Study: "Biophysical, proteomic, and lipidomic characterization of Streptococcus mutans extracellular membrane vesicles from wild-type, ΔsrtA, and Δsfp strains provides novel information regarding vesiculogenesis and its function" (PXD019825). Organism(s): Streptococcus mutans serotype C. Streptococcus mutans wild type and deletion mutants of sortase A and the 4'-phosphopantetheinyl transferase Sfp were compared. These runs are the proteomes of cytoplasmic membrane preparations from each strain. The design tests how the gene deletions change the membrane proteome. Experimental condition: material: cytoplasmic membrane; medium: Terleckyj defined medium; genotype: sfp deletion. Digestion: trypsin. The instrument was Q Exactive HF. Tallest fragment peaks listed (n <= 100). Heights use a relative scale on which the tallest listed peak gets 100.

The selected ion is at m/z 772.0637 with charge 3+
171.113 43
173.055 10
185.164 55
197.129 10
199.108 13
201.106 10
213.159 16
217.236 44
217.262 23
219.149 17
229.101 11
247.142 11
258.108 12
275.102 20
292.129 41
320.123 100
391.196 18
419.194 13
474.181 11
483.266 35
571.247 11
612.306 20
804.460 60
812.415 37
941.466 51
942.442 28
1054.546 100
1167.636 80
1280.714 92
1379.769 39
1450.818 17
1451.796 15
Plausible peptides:
1) NGFVMGEGAAVLILESLEHAQK as its M+1 isotope [highly likely]
Residues whose order the peaks leave open: N1-A9, S16-L17, H19-K22
Peak identities:
y(4)	483.27
y(5)	612.31
y(7)	812.42
y(8)	941.47
y(9)	1054.55
y(10)	1167.64
y(11)	1280.71
y(12)	1379.77
y(13)	1450.82
AV internal	171.11
VL-CO internal	185.16
VL internal	213.16
FV-CO internal	219.15
FV internal	247.14
EGA internal	258.11